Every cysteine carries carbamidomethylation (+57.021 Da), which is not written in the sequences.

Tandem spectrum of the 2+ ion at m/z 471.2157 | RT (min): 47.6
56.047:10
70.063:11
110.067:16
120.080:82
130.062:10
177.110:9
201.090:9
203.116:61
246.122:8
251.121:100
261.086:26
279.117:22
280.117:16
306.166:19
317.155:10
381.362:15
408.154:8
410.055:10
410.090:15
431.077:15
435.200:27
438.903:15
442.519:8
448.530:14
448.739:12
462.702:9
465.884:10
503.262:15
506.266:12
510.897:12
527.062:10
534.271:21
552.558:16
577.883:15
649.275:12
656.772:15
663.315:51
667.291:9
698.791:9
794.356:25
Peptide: FMEVEMR (99%)
Formula: C40H64N10O12S2 | Theoretical neutral mass: 940.4147 Da | Precursor error: +2.3 ppm | Share of listed intensity explained: 43% | Source protein: Dihydroneopterin aldolase (mptD, I3R1V6) | Taxon: Haloferax mediterranei | Observed mass: 940.417 Da | Order not shown by the fragments: E5-R7
Ion assignments:
56.047:10 [?]
70.063:11 [?]
110.067:16 [?]
120.080:82 [imm. F]
130.062:10 [?]
177.110:9 [?]
201.090:9 [?]
203.116:61 [?]
246.122:8 [?]
251.121:100 [a2]
261.086:26 [?]
279.117:22 [b2]
280.117:16 [?]
306.166:19 [?]
317.155:10 [?]
381.362:15 [?]
408.154:8 [?]
410.055:10 [?]
410.090:15 [?]
431.077:15 [?]
435.200:27 [y3]
438.903:15 [?]
442.519:8 [?]
448.530:14 [?]
448.739:12 [?]
462.702:9 [parent-NH3++]
465.884:10 [?]
503.262:15 [?]
506.266:12 [?]
510.897:12 [?]
527.062:10 [?]
534.271:21 [y4]
552.558:16 [?]
577.883:15 [?]
649.275:12 [?]
656.772:15 [?]
663.315:51 [y5]
667.291:9 [?]
698.791:9 [?]
794.356:25 [y6]

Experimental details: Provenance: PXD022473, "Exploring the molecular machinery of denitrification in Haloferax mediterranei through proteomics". The sample was prepared from Haloferax mediterranei ATCC 33500. The proteins were cleaved with trypsin. The peptide ions were fragmented by CID.